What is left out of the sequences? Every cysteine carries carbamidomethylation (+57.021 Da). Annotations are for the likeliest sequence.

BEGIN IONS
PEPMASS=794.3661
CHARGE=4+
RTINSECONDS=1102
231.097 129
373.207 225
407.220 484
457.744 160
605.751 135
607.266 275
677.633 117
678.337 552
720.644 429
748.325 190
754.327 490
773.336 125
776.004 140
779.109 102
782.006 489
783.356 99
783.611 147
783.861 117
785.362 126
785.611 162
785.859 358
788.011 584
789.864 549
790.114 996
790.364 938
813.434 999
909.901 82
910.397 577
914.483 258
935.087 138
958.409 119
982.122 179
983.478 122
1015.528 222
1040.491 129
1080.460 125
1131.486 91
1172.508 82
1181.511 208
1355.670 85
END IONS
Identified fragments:
373.207 → y3 +PEK
813.434 → y7
407.220 → y7++
914.483 → y8 +T
457.744 → y8++
1015.528 → y9 +T
1355.670 → y12 +PNE
678.337 → y12++
1040.491 → y19++
982.122 → y26+++
231.097 → b2 +TE
958.409 → b8
605.751 → b10++ +HD
910.397 → b16++
607.266 → b16+++
677.633 → b18+++ +PN
1080.460 → b19++ +E
720.644 → b19+++
754.327 → b20+++ +T
1181.511 → b21++ +T
788.011 → b21+++
1172.508 → b21-H2O++
789.864 → precursor-H2O++++
790.114 → precursor-NH3++++
790.364 → precursor-NH3++++ isotope
Best candidate: TEEERTPN[+0.9840]HDGGKHTEPNETTPLTEPEK
Certainty: 0.90
PTMs: deamidation on N8
Calculated mass: 3173.4385 Da
Bonds covered: 10 of 27
Precursor neutral mass: 3173.435 Da
Order not fixed by the main ion series: T1-E2, E3-N8, G11-E16, P17-N18, P22-E25, P26-K28

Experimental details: Source species: Homo sapiens. The sample: clinical group: histologically normal; time: fetal; material: brain; extract: SDS-PAGE gel protein fractionation; method: gel fractionation, LTQ Orbitrap Velos; fraction: 07. Proteins were subjected to digestion with trypsin. The fragments were produced by HCD.